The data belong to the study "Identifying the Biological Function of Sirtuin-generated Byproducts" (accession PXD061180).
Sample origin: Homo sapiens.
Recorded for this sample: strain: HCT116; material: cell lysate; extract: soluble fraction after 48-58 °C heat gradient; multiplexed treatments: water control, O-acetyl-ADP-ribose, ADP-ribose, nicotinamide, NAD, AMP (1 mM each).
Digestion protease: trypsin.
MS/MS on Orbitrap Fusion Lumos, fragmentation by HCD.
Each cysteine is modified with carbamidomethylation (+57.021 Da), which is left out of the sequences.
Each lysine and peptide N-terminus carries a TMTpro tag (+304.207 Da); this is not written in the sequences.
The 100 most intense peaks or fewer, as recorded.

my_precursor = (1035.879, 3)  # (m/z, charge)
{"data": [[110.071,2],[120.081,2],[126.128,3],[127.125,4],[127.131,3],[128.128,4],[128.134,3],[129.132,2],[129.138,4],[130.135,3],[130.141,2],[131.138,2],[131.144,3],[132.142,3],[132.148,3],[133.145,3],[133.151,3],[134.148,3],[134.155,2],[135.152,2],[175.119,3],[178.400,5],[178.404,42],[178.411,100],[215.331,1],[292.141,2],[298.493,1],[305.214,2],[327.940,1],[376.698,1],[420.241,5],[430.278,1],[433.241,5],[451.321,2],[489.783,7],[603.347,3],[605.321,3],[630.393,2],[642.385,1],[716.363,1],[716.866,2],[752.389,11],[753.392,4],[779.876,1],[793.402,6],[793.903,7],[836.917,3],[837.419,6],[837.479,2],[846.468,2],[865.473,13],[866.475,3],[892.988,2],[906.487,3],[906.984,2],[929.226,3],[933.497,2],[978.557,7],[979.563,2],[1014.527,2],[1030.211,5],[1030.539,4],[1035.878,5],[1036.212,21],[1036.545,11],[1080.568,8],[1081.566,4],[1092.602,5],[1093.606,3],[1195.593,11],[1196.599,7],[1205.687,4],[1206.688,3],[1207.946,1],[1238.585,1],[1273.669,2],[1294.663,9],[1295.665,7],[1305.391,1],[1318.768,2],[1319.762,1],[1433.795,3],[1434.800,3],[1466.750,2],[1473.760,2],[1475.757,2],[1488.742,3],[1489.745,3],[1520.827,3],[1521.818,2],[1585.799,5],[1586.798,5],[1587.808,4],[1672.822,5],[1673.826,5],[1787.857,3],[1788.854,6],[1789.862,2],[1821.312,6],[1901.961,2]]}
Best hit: DGAGFLINLIDSPGHVDFSSEVTAALR (almost certain, 99%)
PTMs: only the fixed ones
Chemical formula: C132[13C]7H218N34[15N]2O44
Cleavages seen: 20 of 26
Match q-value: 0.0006
Source protein: Elongation factor 2 (EEF2, P13639)
Position in protein: 94-120
Species: Homo sapiens
Stretches of unproven order: G2-G4, S20-E21, V22-T23, A24-L26
Assigned peaks:
  110.07 imm(H)
  120.08 imm(F)
  126.13 reporter
  127.13 reporter
  127.13 reporter
  128.13 reporter
  128.13 reporter
  129.13 reporter
  129.14 reporter
  130.14 reporter
  130.14 reporter
  131.14 reporter
  131.14 reporter
  132.14 reporter
  132.15 reporter
  133.15 reporter
  133.15 reporter
  134.15 reporter
  134.16 reporter
  135.15 reporter
  175.12 y1
  292.14 internal-PGH
  305.21 intact tag
  420.24 b1
  430.28 y4
  605.32 b4
  630.39 y6
  716.36 y13 2+
  716.87 y13 2+ isotope
  752.39 b5
  753.39 b5 isotope
  793.40 y15 2+
  793.90 y15 2+ isotope
  836.92 y16 2+
  837.48 a6
  846.47 y8
  865.47 b6
  866.48 b6 isotope
  906.49 b15 2+
  906.98 b15 2+ isotope
  933.50 y9
  978.56 b7
  979.56 b7 isotope
  1030.21 parent-NH3 3+
  1030.54 parent-NH3 3+ isotope
  1035.88 parent 3+
  1080.57 y10
  1081.57 y10 isotope
  1092.60 b8
  1093.61 b8 isotope
  1195.59 y11
  1196.60 y11 isotope
  1205.69 b9
  1206.69 b9 isotope
  1294.66 y12
  1295.67 y12 isotope
  1318.77 b10
  1319.76 b10 isotope
  1433.80 b11
  1434.80 b11 isotope
  1488.74 y14
  1489.75 y14 isotope
  1520.83 b12
  1521.82 b12 isotope
  1585.80 y15
  1586.80 y15 isotope
  1587.81 y15 2nd isotope
  1672.82 y16
  1673.83 y16 isotope
  1787.86 y17
  1788.85 y17 isotope
  1789.86 y17 2nd isotope